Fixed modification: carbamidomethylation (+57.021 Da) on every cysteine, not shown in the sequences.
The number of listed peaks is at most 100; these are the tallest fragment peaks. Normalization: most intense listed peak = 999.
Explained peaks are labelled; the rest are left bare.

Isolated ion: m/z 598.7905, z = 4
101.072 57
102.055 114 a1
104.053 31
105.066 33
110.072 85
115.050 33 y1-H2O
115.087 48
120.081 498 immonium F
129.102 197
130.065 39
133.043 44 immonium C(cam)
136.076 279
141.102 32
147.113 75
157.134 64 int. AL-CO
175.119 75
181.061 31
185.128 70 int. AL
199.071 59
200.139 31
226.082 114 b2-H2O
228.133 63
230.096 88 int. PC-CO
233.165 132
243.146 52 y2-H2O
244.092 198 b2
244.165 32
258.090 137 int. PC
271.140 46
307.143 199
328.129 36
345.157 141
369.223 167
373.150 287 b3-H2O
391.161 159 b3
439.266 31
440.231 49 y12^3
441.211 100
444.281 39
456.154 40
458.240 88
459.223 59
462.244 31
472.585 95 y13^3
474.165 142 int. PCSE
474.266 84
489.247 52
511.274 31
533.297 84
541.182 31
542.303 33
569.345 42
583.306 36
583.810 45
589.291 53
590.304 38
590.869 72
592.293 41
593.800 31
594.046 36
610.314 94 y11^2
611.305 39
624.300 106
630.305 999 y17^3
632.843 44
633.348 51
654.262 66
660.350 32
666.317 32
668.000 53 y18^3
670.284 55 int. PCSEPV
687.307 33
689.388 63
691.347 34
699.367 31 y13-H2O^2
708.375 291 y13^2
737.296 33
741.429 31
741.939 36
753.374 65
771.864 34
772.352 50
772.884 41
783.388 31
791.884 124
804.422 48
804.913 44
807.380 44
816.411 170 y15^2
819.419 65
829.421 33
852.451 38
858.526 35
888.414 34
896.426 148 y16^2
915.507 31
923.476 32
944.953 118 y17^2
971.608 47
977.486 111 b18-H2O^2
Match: ENFIPCSEPVKGTGALRDCKN
Assignment confidence: 90%
Alternatives: none close
Molecular formula: C100H162N30O34S2
Calculated monoisotopic mass: 2391.1311 Da
Precursor error: +0.7 ppm
Bonds covered: 8 of 20
Protein: Holliday junction recognition protein (HJURP, Q8NCD3)
Protein positions: 322-342
Organism: Homo sapiens

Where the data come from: This one is from Homo sapiens. Sample conditions: extract: K-GG peptide immunoprecipitation; dose: 15 mg protein input. Fragmentation used: HCD.